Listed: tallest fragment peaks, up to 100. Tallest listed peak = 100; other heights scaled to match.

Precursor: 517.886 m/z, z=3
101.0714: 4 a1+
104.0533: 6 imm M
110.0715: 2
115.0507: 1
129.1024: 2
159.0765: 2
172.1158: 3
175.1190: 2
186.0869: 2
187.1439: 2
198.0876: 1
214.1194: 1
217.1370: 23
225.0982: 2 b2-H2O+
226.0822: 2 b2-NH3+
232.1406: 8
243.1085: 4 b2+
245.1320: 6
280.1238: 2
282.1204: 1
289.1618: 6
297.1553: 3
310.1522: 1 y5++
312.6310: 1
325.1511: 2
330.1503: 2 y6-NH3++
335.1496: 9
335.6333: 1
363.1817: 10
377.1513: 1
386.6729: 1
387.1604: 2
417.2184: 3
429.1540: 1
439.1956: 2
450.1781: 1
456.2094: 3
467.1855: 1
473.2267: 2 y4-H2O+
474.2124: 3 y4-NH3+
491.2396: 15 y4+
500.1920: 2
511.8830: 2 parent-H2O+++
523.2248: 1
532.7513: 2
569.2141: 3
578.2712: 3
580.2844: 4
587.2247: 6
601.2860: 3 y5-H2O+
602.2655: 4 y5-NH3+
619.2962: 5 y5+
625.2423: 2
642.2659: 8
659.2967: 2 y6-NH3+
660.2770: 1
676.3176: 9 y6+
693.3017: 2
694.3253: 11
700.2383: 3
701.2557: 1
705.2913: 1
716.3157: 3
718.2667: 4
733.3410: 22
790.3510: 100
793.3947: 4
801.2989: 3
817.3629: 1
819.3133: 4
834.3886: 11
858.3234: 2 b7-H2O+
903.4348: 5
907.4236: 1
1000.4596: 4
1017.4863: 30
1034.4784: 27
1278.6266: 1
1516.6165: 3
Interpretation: QNLEEDM[Oxidation]GQSEQK 0.55
Precursor neutral mass: 1550.636 Da

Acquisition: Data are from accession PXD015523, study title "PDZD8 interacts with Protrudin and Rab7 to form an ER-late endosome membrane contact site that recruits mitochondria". The sample was taken from Homo sapiens. Recorded for this sample: strain: HCT116; material: cells; treatment: DSP crosslinking; extract: immunoprecipitation, on-bead tryptic digest. Protease: trypsin. The instrument used was Q Exactive Plus. Fragments with a clear isotope pattern were recalculated as singly charged ions.